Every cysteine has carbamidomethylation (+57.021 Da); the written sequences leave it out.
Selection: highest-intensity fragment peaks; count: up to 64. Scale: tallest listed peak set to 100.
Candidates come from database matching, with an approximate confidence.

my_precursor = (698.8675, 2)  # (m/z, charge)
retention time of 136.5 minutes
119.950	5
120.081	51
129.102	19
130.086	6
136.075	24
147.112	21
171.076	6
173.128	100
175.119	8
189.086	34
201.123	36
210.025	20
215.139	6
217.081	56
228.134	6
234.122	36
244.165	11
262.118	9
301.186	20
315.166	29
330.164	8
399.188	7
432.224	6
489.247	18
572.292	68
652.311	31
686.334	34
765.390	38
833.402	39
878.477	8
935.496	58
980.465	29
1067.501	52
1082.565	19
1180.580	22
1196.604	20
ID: SINFGLIYGMGPK
Posterior probability: 0.99
Not ruled out: nothing close
Modifications: none | Precursor error: -1.2 ppm | Explained intensity: 59% | Bonds covered: 11 of 12 | Source protein: DNA polymerase I (polA, B9L837) | Protein positions: 711-723 | Residues whose order the peaks leave open: S1-I2
Ions assigned:
120.081: imm F
129.102: y1-H2O
130.086: y1-NH3
136.075: imm Y
147.112: y1
173.128: a2
201.123: b2
228.134: IN internal
234.122: NF-CO internal
244.165: y2
262.118: NF internal
301.186: y3
315.166: b3
432.224: y4
489.247: y5
652.311: y6
765.390: y7
878.477: y8
935.496: y9
1082.565: y10
1196.604: y11

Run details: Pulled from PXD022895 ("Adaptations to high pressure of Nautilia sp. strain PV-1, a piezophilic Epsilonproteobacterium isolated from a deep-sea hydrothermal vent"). Origin (species): Nautilia sp. PV-1. Sample details: strain: PV-1; material: cells; genome: NZ_CP026530. The proteins underwent trypsin digestion. The peptides were measured on Q Exactive HF.